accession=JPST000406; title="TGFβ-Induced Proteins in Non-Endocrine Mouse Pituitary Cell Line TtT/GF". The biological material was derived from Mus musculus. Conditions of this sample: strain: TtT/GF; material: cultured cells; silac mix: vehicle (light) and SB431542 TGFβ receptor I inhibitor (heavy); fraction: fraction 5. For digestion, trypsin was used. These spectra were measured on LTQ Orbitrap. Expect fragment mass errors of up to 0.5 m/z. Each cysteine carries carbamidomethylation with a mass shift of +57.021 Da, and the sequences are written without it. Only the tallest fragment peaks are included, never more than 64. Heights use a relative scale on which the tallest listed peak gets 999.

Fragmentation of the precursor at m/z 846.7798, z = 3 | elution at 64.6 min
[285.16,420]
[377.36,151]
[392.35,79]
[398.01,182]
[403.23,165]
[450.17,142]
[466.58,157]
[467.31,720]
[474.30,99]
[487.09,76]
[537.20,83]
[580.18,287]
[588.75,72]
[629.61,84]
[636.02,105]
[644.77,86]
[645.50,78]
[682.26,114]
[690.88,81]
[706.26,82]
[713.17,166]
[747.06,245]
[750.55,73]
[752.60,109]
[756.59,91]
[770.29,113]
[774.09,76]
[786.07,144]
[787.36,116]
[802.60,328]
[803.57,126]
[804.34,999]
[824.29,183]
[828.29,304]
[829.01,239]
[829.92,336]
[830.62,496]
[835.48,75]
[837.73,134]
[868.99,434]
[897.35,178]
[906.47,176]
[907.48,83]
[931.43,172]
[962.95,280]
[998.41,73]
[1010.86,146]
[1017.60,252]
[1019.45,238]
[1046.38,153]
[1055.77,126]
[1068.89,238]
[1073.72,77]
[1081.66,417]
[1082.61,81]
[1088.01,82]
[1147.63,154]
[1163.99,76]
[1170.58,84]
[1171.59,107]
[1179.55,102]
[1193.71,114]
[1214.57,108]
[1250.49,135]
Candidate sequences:
#1 VLR(+6)PPGGGSNFSLGFDEPAEQPVR(+6): 99%
Molecular formula: C100[13C]12H172N32O35
Monoisotopic mass: 2537.3065 Da
Error: +4.3 ppm
Bonds covered: 11 of 23
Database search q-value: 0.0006
Protein: Jupiter microtubule associated homolog 1 (Jpt1, P97825)
Residues: 20-43
Taxon: Mus musculus
Order not shown by the fragments: V1-L2, R3-P5, G6-S12, P18-E20, P22-V23
Labelled peaks: b16 2+ 804.34, b17 2+ 868.99, b5 2+ 285.16, b21 2+ 1081.66, y7 802.60, b20 2+ 1017.60, b15 2+ 747.06, y8 931.43, y9 1046.38, y3 377.36, y11 1250.49, y7 isotope 803.57, y12 2+ 682.26, y10 1193.71, b13-H2O 2+ 636.02, b23 2+ 1179.55, b13 2+ 644.77, b23-H2O 2+ 1170.58, y21-H2O 2+ 1073.72, y22 2+ 1163.99